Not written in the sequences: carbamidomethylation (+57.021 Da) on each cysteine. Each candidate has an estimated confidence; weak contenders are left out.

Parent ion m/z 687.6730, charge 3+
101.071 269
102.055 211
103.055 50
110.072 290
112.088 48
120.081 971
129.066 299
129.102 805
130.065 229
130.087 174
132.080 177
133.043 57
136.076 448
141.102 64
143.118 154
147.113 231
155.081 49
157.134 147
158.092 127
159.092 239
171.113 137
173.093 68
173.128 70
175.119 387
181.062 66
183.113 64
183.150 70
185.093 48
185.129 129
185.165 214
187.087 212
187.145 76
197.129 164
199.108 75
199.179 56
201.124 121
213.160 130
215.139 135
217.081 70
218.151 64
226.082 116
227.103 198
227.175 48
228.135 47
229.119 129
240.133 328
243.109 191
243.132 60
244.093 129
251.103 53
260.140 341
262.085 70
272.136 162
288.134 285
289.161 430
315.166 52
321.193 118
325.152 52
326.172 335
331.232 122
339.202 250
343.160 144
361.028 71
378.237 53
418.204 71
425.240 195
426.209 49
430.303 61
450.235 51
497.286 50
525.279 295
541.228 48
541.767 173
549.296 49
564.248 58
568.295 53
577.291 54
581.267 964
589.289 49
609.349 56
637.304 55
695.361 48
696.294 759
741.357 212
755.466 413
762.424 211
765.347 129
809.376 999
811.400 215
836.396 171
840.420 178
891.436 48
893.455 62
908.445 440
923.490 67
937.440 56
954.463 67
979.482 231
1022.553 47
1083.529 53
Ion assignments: 101.071 Imm-Q, 102.055 Imm-E, 112.088 Imm-R-NH3, 136.076 Imm-Y, 158.092 y1-NH3, 159.092 Imm-W, 175.119 y1, 240.133 b2, 272.136 y2-NH3, 289.161 y2, 321.193 b3-H2O, 325.152 internal-EVN-H2O, 339.202 b3, 343.160 internal-EVN, 418.204 y3, 497.286 a4, 525.279 b4, 541.767 b9 2+, 564.248 y4-NH3, 577.291 b10 2+, 581.267 y4, 696.294 y5, 741.357 b6, 809.376 y6, 840.420 b7, 908.445 y7, 937.440 b8-NH3, 954.463 b8, 979.482 y8
Putative IDs:
  (-17.03)-QKVWSEVNQAVLDYENR (99%)
Mods: cyclisation to pyroglutamate on the N-terminus
Formula: C91H137N25O30
Calculated mass: 2059.9963 Da
Mass error: +0.4 ppm
Share of listed intensity explained: 44%
Backbone bonds with an ion: 14 of 16
Species: Homo sapiens
Neutral mass: 2059.997 Da
Stretches of unproven order: Q1-K2, S5-E6

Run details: Sample origin: Homo sapiens. Recorded for this sample: strain: ZR-75-1; material: cultured breast cancer cells; health: breast carcinoma cell line; method: label-free LC-MS/MS, Q Exactive. Proteolytic enzyme: trypsin. The spectra were recorded with HCD fragmentation.